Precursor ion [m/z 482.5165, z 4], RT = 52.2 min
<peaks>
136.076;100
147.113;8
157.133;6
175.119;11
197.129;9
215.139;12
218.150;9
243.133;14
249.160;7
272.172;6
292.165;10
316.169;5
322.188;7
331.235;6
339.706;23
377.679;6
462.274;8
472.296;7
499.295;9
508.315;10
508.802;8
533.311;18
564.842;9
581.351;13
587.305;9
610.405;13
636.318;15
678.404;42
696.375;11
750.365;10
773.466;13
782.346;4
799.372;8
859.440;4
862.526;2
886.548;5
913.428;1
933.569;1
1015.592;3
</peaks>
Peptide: ALHGEQYLELYKPLPR
Confidence: 99%
PTMs: none; Source protein: Peroxisomal multifunctional enzyme type 2 (Hsd17b4, P51660); Stretches of unproven order: A1-H3, G4-Y7, K12-L14
Matched peaks: 175.119 y_1 +R, 272.172 y_2 +P, 610.405 y_5 +KPL, 773.466 y_6 +Y, 886.548 y_7 +L, 1015.592 y_8 +E, 564.842 y_9++ +L, 322.188 b_3 +ALH, 799.372 b_7, 499.295 y_8-H2O++, 782.346 b_7-NH3, 157.133 a_2, 215.139 LE-CO internal, 243.133 LE internal, 292.165 YK internal, 136.076 imm. Y
Apparently also in the isolation window: KSEIEYYAMLAK, 3+, precursor 482.58. Ions: 147.113 y_1, 218.150 y_2, 331.235 y_3, 462.274 y_4, 533.311 y_5, 587.305 b_5, 696.375 y_6, 750.365 b_6, 859.440 y_7, 913.428 b_7

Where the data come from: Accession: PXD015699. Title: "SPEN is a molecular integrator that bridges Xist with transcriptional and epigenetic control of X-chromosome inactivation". Organism(s): Mus musculus. Sample conditions: material: nuclear extract; extract: GFP-trap immunoprecipitate. Protein cleavage by trypsin. Precursors were fragmented using HCD; instrument: Q Exactive HF-X.